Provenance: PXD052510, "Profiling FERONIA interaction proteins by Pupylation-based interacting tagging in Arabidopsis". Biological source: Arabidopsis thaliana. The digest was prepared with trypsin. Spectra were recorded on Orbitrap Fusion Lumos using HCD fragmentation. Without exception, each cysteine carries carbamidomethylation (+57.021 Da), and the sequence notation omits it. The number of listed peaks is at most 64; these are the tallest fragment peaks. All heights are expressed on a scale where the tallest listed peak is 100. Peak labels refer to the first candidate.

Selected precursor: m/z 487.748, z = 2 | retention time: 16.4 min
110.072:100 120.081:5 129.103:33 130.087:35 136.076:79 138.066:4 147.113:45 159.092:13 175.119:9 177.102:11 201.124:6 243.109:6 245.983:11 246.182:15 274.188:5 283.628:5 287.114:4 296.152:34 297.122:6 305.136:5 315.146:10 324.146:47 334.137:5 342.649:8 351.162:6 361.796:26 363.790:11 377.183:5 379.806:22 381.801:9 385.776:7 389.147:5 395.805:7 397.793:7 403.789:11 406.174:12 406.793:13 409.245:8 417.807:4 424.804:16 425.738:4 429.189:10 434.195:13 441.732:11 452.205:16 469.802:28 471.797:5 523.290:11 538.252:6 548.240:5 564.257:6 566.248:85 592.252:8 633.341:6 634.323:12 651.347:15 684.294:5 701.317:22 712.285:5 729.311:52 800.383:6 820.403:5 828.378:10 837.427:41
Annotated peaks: 147.113 [y1+ +K], 246.182 [y2+ +V], 409.245 [y3+ +Y], 523.290 [y4+ +N], 651.347 [y5+ +Q], 837.427 [y6+ +W], 324.146 [b2+ +HW], 452.205 [b3+ +Q], 566.248 [b4+ +N], 283.628 [b4++], 729.311 [b5+ +Y], 828.378 [b6+ +V], 129.103 [y1-H2O+], 130.087 [y1-NH3+], 634.323 [y5-NH3+], 820.403 [y6-NH3+], 434.195 [b3-H2O+], 548.240 [b4-H2O+], 712.285 [b5-NH3+], 296.152 [a2+], 538.252 [a4+], 701.317 [a5+], 800.383 [a6+], 243.109 [int QN], 315.146 [int WQ], 377.183 [int NYV], 406.174 [int QNY], 429.189 [int WQN], 592.252 [int WQNY], 110.072 [immonium H], 136.076 [immonium Y], 159.092 [immonium W]
Ranking:
1. HWQNYVK, 99%
Molecular formula: C46H63N13O11
Matched intensity: 73%
Backbone bonds with an ion: 6 of 6
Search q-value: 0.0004
Order taken from the database: none